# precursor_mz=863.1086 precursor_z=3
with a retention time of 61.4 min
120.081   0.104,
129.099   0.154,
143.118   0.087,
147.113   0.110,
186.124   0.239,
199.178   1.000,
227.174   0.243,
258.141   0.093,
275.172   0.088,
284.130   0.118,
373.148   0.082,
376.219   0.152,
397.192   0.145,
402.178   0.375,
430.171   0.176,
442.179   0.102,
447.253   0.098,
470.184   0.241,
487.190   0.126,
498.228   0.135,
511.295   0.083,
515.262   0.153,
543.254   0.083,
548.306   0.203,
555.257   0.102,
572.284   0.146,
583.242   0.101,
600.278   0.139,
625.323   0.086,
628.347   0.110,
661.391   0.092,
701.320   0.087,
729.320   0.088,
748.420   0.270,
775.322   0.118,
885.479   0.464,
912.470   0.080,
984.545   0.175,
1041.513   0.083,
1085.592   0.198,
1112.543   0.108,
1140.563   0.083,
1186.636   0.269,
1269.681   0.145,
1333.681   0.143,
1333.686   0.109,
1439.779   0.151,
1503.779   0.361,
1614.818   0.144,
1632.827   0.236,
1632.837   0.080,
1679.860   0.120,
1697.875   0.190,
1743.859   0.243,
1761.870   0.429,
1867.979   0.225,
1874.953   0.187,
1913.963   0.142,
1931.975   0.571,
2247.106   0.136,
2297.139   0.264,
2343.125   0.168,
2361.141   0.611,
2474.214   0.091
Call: IIN[Ammonia-loss]NAFGIEEGLM[Oxidation]TTVHSITATQK
Chance of being right: 35%
Alternative assignments: IINN[Ammonia-loss]AFGIEEGLM[Oxidation]TTVHSITATQK - 35%; none of these - 30%
Observed mass: 2586.304 Da
Fragment matches, assuming the first: 120.081 imm. F | 147.113 y1 | 199.178 a2 | 227.174 b2 | 275.172 y2 | 376.219 y3 | 430.171 int. N[Ammonia-loss]NAF | 447.253 y4 | 548.306 y5 | 661.391 y6 | 748.420 y7 | 885.479 y8 | 984.545 y9 | 1085.592 y10 | 1186.636 y11 | 1269.681 y12-CH4SO | 1333.681 y12 | 1439.779 y14-CH4SO | 1503.779 y14 | 1614.818 y15-H2O | 1632.827 y15 | 1697.875 y16-CH4SO | 1743.859 y16-H2O | 1761.870 y16 | 1867.979 y18-CH4SO | 1874.953 y17 | 1913.963 y18-H2O | 1931.975 y18 | 2247.106 y21-NH3 | 2297.139 y22-CH4SO | 2343.125 y22-H2O | 2361.141 y22 | 2474.214 y23

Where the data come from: Peptides were generated by digestion with trypsin.